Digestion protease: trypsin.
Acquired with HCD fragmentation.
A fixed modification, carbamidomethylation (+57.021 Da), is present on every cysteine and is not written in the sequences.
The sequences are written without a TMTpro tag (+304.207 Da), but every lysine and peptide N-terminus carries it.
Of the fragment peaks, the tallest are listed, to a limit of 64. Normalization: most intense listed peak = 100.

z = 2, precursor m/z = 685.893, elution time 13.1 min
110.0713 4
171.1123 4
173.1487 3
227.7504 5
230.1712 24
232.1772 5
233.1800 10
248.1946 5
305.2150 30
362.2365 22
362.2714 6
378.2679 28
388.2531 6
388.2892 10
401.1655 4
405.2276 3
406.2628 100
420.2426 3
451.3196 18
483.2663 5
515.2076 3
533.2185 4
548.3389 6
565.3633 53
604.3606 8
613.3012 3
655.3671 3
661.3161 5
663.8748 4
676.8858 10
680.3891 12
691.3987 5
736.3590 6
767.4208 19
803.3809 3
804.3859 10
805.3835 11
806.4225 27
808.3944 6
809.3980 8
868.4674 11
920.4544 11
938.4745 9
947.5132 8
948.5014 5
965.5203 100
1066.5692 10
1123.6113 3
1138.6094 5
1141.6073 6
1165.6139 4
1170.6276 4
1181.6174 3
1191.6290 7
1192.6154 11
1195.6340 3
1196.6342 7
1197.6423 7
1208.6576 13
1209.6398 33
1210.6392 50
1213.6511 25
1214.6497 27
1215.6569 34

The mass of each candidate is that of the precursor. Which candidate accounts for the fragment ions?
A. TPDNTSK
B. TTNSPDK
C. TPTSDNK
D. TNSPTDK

C, which is TPTSDNK.

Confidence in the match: firm
Peak labels:
965.5203 y6
406.2628 b1
565.3633 y2
305.2150 tag ion
378.2679 a1
806.4225 b5
767.4208 y4
451.3196 y1
680.3891 y3
920.4544 b6
868.4674 y5
676.8858 p-18^2
947.5132 y6-18
604.3606 b3
548.3389 y2-17
483.2663 y6^2
948.5014 y6-17
691.3987 b4
401.1655 int PTSD
515.2076 int PTSDN